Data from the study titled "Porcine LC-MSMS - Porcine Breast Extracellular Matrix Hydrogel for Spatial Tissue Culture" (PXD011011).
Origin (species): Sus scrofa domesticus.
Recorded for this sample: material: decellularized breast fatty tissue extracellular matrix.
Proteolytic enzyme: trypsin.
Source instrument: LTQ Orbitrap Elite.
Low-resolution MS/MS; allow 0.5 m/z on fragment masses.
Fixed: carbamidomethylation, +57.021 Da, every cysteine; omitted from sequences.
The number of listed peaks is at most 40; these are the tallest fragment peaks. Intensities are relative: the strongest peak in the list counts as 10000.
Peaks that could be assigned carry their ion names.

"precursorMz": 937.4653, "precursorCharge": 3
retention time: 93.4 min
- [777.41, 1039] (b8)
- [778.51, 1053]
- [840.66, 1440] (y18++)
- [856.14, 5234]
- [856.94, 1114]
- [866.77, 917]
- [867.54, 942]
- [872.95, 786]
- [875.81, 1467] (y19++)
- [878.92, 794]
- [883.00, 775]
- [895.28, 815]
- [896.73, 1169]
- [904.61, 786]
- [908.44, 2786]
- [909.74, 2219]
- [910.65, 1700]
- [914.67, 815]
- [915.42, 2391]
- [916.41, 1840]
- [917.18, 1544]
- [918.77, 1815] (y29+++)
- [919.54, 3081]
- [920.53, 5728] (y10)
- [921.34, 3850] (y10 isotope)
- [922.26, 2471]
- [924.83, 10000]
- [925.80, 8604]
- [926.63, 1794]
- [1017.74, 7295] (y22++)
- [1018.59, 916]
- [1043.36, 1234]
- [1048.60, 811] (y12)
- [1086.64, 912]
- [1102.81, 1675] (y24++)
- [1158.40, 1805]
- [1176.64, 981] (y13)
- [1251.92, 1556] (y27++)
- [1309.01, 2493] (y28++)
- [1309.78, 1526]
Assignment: GHNGLQGLP(ox)GLAGHHGDQGAP(ox)GPVGPAGPR (30%)
Measured neutral mass: 2809.374 Da